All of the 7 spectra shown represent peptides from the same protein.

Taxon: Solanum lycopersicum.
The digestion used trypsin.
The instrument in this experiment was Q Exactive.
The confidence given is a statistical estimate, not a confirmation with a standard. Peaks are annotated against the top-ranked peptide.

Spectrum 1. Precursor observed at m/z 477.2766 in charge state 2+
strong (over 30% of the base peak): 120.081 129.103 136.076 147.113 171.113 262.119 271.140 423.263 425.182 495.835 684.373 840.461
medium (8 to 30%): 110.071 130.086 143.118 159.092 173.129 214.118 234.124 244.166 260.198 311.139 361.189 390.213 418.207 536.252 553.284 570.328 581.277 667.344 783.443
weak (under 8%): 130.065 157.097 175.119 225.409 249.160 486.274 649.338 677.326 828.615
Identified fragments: 120.08 = imm F | 129.10 = y1-H2O | 130.09 = y1-NH3 | 136.08 = imm Y | 143.12 = a2 | 147.11 = y1 | 157.10 = internal-GV | 171.11 = b2 | 214.12 = internal-VN | 234.12 = internal-NF-CO | 260.20 = y2 | 262.12 = internal-NF | 271.14 = internal-GVN | 311.14 = internal-FY | 361.19 = internal-VNF | 418.21 = internal-GVNF | 423.26 = y3 | 425.18 = internal-NFY | 570.33 = y4 | 667.34 = y5-NH3 | 677.33 = b6-NH3 | 684.37 = y5 | 783.44 = y6 | 840.46 = y7
First choice: LGVNFYIK
How sure: 0.99

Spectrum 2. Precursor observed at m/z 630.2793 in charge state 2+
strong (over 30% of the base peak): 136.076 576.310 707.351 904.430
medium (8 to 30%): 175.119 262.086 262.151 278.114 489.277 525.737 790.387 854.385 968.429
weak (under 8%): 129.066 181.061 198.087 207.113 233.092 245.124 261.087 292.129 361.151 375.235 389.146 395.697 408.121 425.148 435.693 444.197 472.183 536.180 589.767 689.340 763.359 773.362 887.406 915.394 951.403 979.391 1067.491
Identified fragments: 129.07 = b2 | 136.08 = imm Y | 175.12 = y1 | 245.12 = y2-NH3 | 262.09 = internal-NM(ox) | 262.15 = y2 | 278.11 = internal-YN | 292.13 = b3 | 375.24 = y3 | 389.15 = b4-NH3 | 425.15 = internal-YNM(ox) | 489.28 = y4 | 536.18 = b5-NH3 | 576.31 = y5 | 689.34 = y6-H2O | 707.35 = y6 | 790.39 = y7-CH4SO | 854.39 = y7 | 904.43 = y8-CH4SO | 951.40 = y8-NH3 | 968.43 = y8 | 1067.49 = y9-CH4SO
First choice: GAYNM(ox)MSNLSR
How sure: 0.99

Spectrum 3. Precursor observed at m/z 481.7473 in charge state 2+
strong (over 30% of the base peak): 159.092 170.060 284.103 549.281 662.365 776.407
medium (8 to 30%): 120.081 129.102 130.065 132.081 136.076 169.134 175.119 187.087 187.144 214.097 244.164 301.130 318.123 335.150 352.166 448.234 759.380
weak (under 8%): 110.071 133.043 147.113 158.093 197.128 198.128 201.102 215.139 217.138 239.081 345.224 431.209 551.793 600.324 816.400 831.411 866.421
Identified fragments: 133.04 = imm C(cam) | 158.09 = y1-NH3 | 159.09 = imm W | 175.12 = y1 | 187.14 = internal-IT-CO | 197.13 = internal-IT-H2O | 215.14 = internal-IT | 284.10 = b2-NH3 | 301.13 = b2 | 318.12 = y2-NH3 | 335.15 = y2 | 431.21 = y3-NH3 | 448.23 = y3 | 549.28 = y4 | 662.37 = y5 | 759.38 = y6-NH3 | 776.41 = y6
First choice: WNITLC(cam)R
How sure: 0.99

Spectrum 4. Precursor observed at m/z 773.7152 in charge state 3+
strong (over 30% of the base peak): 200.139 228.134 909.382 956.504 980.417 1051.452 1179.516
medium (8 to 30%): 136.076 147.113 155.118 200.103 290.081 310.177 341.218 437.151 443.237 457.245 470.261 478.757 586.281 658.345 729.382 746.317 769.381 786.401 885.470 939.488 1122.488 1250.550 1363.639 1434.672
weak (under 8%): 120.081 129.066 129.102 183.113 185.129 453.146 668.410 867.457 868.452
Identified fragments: 120.08 = imm F | 129.07 = internal-GA | 129.10 = y1-H2O | 136.08 = imm Y | 147.11 = y1 | 185.13 = internal-AI | 200.10 = internal-AGA | 200.14 = a2 | 228.13 = b2 | 290.08 = internal-C(cam)E | 310.18 = y2 | 341.22 = b3 | 437.15 = internal-C(cam)EF | 453.15 = internal-YC(cam)E | 457.25 = y3 | 470.26 = b4 | 586.28 = y4 | 658.35 = b6 | 746.32 = y5 | 786.40 = b8 | 867.46 = b9-H2O | 868.45 = b9-H2O isotope | 885.47 = b9 | 909.38 = y6 | 956.50 = b10 | 980.42 = y7 | 1051.45 = y8 | 1122.49 = y9 | 1179.52 = y10 | 1250.55 = y11 | 1363.64 = y12 | 1434.67 = y13
First choice: NILETSGAVAIAGAAAYC(cam)EFYK
How sure: 0.99

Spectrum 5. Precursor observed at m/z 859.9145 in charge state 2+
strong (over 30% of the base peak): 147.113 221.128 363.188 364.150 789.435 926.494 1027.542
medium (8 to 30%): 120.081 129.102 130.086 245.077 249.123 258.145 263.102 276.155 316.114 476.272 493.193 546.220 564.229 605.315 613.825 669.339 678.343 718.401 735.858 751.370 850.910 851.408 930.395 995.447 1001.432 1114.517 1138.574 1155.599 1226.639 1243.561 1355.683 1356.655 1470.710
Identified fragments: 120.08 = imm F | 129.10 = y1-H2O | 130.09 = y1-NH3 | 147.11 = y1 | 221.13 = a2 | 245.08 = internal-DE | 249.12 = b2 | 258.15 = y2-H2O | 263.10 = internal-FD | 276.16 = y2 | 316.11 = internal-DEA | 363.19 = y3 | 364.15 = b3 | 476.27 = y4 | 493.19 = b4 | 546.22 = b5-H2O | 564.23 = b5 | 605.32 = y5 | 613.83 = y11^2 | 669.34 = y12-H2O^2 | 678.34 = y12^2 | 718.40 = y6 | 735.86 = y13^2 | 789.44 = y7 | 850.91 = precursor-H2O^2 | 851.41 = precursor-NH3^2 | 926.49 = y8 | 930.40 = b8 | 1001.43 = b9 | 1027.54 = y9 | 1114.52 = b10 | 1138.57 = y10-NH3 | 1155.60 = y10 | 1226.64 = y11 | 1243.56 = b11 | 1355.68 = y12 | 1356.66 = b12 | 1470.71 = y13
First choice: TFDEAQTHALELSEK
How sure: 0.99

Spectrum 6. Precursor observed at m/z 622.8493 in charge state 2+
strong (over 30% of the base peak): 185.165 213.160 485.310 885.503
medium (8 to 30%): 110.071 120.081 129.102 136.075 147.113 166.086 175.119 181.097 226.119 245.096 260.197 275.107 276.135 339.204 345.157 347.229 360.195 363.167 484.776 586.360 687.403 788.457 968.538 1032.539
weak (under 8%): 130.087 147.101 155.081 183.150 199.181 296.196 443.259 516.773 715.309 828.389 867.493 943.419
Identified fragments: 129.10 = y1-H2O | 130.09 = y1-NH3 | 147.11 = y1 | 185.17 = a2 | 213.16 = b2 | 226.12 = internal-PQ | 245.10 = internal-M(ox)P | 260.20 = y2 | 296.20 = b3-CH4SO | 339.20 = internal-PQI | 360.20 = b3 | 443.26 = y8^2 | 484.78 = y9-CH4SO^2 | 485.31 = y4 | 516.77 = y9^2 | 586.36 = y5 | 687.40 = y6 | 788.46 = y7 | 867.49 = y8-H2O | 885.50 = y8 | 968.54 = y9-CH4SO | 1032.54 = y9
First choice: IVM(ox)PTTTPQIK
How sure: 0.99

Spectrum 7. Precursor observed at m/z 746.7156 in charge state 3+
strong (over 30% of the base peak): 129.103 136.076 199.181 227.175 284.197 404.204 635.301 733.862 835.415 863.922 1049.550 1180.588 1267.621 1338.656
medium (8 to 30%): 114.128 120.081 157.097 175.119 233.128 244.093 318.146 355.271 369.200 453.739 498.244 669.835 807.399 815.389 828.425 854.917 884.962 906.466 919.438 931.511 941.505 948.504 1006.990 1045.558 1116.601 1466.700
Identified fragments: 129.10 = internal-GV-CO | 136.08 = imm Y | 157.10 = internal-GV | 175.12 = y1 | 199.18 = a2 | 227.18 = b2 | 284.20 = b3 | 318.15 = internal-PYG | 369.20 = y3 | 498.24 = y4 | 635.30 = y5 | 669.84 = y12^2 | 733.86 = y14^2 | 815.39 = y15^2 | 835.42 = y7 | 854.92 = y16-H2O^2 | 863.92 = y16^2 | 919.44 = y17-H2O^2 | 948.50 = y8 | 1049.55 = y9 | 1180.59 = y10 | 1267.62 = y11 | 1338.66 = y12 | 1466.70 = y14
First choice: IIGVEPYGAASMTLSLHEGHR
How sure: 0.99

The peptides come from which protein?
Threonine dehydratase 2 biosynthetic, chloroplastic (TD2, P25306).

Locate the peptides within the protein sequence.
LGVNFYIK (125-132), GAYNMMSNLSR (146-156), IVMPTTTPQIK (188-198), TFDEAQTHALELSEK (215-229), IIGVEPYGAASMTLSLHEGHR (290-310), NILETSGAVAIAGAAAYCEFYK (364-385), WNITLCR (538-544).

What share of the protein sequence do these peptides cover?
In residues: 95 of 595, or 16%.